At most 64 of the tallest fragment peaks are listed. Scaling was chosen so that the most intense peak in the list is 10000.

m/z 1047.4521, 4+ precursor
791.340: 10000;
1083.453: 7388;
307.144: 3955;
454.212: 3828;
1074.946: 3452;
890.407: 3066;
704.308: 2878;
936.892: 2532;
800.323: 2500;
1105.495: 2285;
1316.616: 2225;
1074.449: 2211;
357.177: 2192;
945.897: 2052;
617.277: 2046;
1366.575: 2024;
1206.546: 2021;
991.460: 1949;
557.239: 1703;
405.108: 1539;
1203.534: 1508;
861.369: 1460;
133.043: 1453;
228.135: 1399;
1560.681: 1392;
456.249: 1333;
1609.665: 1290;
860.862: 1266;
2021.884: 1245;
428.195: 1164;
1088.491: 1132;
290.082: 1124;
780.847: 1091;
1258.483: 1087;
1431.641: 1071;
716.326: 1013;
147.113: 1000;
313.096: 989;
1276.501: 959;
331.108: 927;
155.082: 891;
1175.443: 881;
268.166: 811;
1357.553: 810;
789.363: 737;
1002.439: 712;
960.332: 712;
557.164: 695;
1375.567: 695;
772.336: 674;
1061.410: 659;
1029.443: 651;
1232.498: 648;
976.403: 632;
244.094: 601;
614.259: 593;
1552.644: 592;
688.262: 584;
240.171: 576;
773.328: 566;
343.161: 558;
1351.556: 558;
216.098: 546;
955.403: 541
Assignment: LNEVSQKC[+57.0215]EDIDEC[+57.0215]STIPGIC[+57.0215]EGGEC[+57.0215]TNTVSSYFC[+57.0215]K (0.99)
PTMs: carbamidomethylation on C8, carbamidomethylation on C14, carbamidomethylation on C21, carbamidomethylation on C26 and carbamidomethylation on C35
Formula: C170H268N46O67S5
Bonds covered: 22 of 35
Taxon: Homo sapiens
Measured neutral mass: 4185.779 Da
Residues the ladder does not order: L1-N2, S5-D10, S15-I17, P18-E22, G24-E25
Assigned peaks:
791.340: 10000 "y(6)";
1083.453: 7388 "y(19)²⁺";
307.144: 3955 "y(2)";
454.212: 3828 "y(3)";
1074.946: 3452 "y(19)-NH3²⁺";
890.407: 3066 "y(7)";
704.308: 2878 "y(5)";
936.892: 2532 "unknown";
800.323: 2500 "unknown";
1105.495: 2285 "y(9)";
1316.616: 2225 "b(11)";
1074.449: 2211 "y(19)-H2O²⁺";
357.177: 2192 "b(3)";
945.897: 2052 "b(16)-H2O²⁺";
617.277: 2046 "y(4)";
1366.575: 2024 "y(11)";
1206.546: 2021 "y(10)";
991.460: 1949 "y(8)";
557.239: 1703 "internal-PGIC[+57.0215]E";
405.108: 1539 "internal-C[+57.0215]ED";
1203.534: 1508 "b(10)";
861.369: 1460 "b(14)²⁺ iso1";
133.043: 1453 "imm(C(cam))";
228.135: 1399 "b(2)";
1560.681: 1392 "b(13)";
456.249: 1333 "b(4)";
1609.665: 1290 "y(14)";
860.862: 1266 "b(14)²⁺";
2021.884: 1245 "b(17)";
428.195: 1164 "internal-PGIC[+57.0215]";
1088.491: 1132 "unknown";
290.082: 1124 "internal-C[+57.0215]E";
780.847: 1091 "b(13)²⁺";
1258.483: 1087 "unknown";
1431.641: 1071 "b(12)";
716.326: 1013 "b(12)²⁺";
147.113: 1000 "y(1)";
313.096: 989 "unknown";
1276.501: 959 "unknown";
331.108: 927 "unknown";
155.082: 891 "internal-PG";
1175.443: 881 "unknown";
268.166: 811 "internal-IPG";
1357.553: 810 "unknown";
789.363: 737 "unknown";
1002.439: 712 "b(17)-H2O²⁺";
960.332: 712 "unknown";
557.164: 695 "unknown";
1375.567: 695 "unknown";
772.336: 674 "b(13)-NH3²⁺";
1061.410: 659 "unknown";
1029.443: 651 "unknown";
1232.498: 648 "unknown";
976.403: 632 "unknown";
244.094: 601 "internal-NE";
614.259: 593 "internal-PGIC[+57.0215]EG";
1552.644: 592 "y(13)";
688.262: 584 "unknown";
240.171: 576 "unknown";
773.328: 566 "y(6)-H2O";
343.161: 558 "internal-NEV";
1351.556: 558 "unknown";
216.098: 546 "internal-SQ";
955.403: 541 "unknown"

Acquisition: The sample material stems from Homo sapiens. Recorded for this sample: strain: HEK293T; material: recombinant protein purified from conditioned medium; genotype: POGLUT2 and POGLUT3 double knockout; protein: FBN1 N-terminal fragment. Proteins were proteolysed with trypsin. MS instrument: Q Exactive | fragmentation: HCD.